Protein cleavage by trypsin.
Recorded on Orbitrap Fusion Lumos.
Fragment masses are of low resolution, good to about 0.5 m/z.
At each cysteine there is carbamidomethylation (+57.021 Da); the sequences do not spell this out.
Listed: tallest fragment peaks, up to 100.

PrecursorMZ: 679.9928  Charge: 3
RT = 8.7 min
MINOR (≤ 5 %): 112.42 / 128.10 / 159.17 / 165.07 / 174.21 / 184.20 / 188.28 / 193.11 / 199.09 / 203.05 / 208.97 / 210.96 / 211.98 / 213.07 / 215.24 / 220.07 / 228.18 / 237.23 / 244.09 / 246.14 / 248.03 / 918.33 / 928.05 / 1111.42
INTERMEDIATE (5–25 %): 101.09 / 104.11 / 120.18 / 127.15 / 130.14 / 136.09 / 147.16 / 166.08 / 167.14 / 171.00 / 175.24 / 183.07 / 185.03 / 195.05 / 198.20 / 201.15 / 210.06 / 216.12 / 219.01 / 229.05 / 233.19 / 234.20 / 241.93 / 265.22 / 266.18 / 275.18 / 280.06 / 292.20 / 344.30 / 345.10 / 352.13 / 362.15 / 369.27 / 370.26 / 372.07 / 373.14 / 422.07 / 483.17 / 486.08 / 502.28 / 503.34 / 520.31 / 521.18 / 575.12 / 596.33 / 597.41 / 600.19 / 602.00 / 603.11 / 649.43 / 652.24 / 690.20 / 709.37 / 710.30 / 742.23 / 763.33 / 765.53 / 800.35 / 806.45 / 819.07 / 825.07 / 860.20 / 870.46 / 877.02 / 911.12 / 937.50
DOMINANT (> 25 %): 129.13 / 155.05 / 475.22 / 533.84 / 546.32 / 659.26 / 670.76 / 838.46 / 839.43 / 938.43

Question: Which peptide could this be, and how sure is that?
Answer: GPMSMKEVDEQM(+15.99)LAIQSK
Reliability: 95%

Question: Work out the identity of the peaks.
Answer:
- y1, 147.16
- y2, 234.20
- y3, 362.15
- y4, 475.22
- y5, 546.32
- y6, 659.26
- y7, 806.45
- y15++, 877.02
- b2, 155.05
- b4, 373.14
- b12++, 690.20
- y1-H2O, 129.13
- y2-H2O, 216.12
- b5-H2O, 486.08
- b17-H2O++, 937.50
- a2, 127.15
- M immonium, 104.11

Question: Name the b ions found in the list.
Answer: b2, b4 and b12.